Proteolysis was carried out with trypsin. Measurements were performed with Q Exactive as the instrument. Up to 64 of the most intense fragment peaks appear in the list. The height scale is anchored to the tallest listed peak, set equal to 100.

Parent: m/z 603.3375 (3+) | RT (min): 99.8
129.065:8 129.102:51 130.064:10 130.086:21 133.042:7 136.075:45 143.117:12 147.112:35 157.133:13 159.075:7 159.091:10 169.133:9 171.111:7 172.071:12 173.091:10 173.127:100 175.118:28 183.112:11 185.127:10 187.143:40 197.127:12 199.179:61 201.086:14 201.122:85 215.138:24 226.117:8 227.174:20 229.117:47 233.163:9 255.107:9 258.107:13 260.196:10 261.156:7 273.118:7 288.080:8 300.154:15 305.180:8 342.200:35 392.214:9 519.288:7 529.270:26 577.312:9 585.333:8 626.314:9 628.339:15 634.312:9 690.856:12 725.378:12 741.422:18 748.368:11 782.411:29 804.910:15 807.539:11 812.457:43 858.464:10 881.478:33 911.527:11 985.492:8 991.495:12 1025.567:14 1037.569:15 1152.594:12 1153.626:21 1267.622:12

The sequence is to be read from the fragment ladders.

The neutral mass of the precursor (m/z 603.3375, 3+) is 1806.991 Da.

Starting from water plus a proton (19.018), the y series reads from the C-terminus:
y1 147.112: +128.094 = K
y3 305.180: +158.068 = a gap that fits A + S, or G + T (order open)
y4 392.214: +87.034 = S
y5 529.270: +137.056 = H
y6 628.339: +99.069 = V
y7 741.422: +113.083 = L/I
y8 812.457: +71.035 = A
y9 911.527: +99.070 = V
y10 1025.567: +114.040 = N
y? 1153.626: +128.059 = a gap that fits Q, or A + G (order open)
Interval from the last y ion to the full peptide (MH+): 654.37 = an unread stretch

b series, N-terminal end first, starting from the mass of a proton (1.007):
b2 227.174: +226.167 = possibly L/I + L/I
b3 342.200: +115.026 = D

Between the cleavages of b 342.200 and y 1153.626, by the precursor mass: 313.18 = an unread stretch

Reading, N- to C-terminus: [226.167]D[313.18][128.059]NVALVHS[158.068]K (unresolved stretches are given as masses). Any L could be I.

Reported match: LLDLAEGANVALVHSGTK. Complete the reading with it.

226.167 = LL (calculated 226.168)
313.18 = LAE (calculated 313.164)
128.059 = GA (calculated 128.059)
158.068 = GT (calculated 158.069)
Total: 1806.984 Da calculated, 1806.991 Da from the precursor.

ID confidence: 99%
Assigned peaks: 129.102 -> y1-H2O; 130.086 -> y1-NH3; 147.112 -> y1; 199.179 -> a2; 227.174 -> b2; 258.107 -> int AEG; 300.154 -> int DLA; 305.180 -> y3; 342.200 -> b3; 392.214 -> y4; 529.270 -> y5; 577.312 -> y12++; 628.339 -> y6; 725.378 -> y15-NH3++; 741.422 -> y7; 782.411 -> y16-H2O++; 812.457 -> y8; 911.527 -> y9; 1025.567 -> y10; 1153.626 -> y12